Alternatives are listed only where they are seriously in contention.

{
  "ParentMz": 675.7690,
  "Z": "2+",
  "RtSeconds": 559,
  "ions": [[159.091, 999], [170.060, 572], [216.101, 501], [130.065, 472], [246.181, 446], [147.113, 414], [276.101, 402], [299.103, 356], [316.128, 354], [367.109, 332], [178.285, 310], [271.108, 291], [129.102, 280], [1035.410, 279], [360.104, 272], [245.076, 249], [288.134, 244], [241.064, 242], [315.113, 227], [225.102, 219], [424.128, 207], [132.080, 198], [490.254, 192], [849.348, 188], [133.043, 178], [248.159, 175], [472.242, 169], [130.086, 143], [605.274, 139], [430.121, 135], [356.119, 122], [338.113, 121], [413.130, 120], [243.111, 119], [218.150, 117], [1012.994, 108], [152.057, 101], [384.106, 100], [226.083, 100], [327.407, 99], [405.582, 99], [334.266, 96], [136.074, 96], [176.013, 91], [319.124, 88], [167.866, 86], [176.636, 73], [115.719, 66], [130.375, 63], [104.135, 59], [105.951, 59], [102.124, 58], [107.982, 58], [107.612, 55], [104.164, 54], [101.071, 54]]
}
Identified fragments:
- 147.113: y1 +K
- 246.181: y2 +V
- 490.254: y4 +ED
- 605.274: y5 +D
- 849.348: y7 +DE
- 1035.410: y9 +GE
- 316.128: b2 +WE
- 129.102: y1-18
- 130.086: y1-17
- 472.242: y4-18
- 288.134: a2
- 360.104: int DED
- 159.091: imm(W)
Ranked matches:
- WEGEDEDEDVK 99%
Molecular formula: C56H79N13O26 | Precursor mass error: -1.8 ppm | Intensity explained: 36% | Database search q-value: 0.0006 | Organism: Homo sapiens | Precursor neutral mass: 1349.523 Da | Residues whose order the peaks leave open: W1-E2, G3-E4, D5-E6, E8-D9

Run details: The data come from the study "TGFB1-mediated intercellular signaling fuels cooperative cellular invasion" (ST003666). Derived from Homo sapiens. Sample details: material: conditioned medium; strain: leader subpopulation. The enzyme used for digestion was trypsin. Fragment spectra were generated by HCD and measured on Thermo Orbitrap Fusion Lumos Tribrid.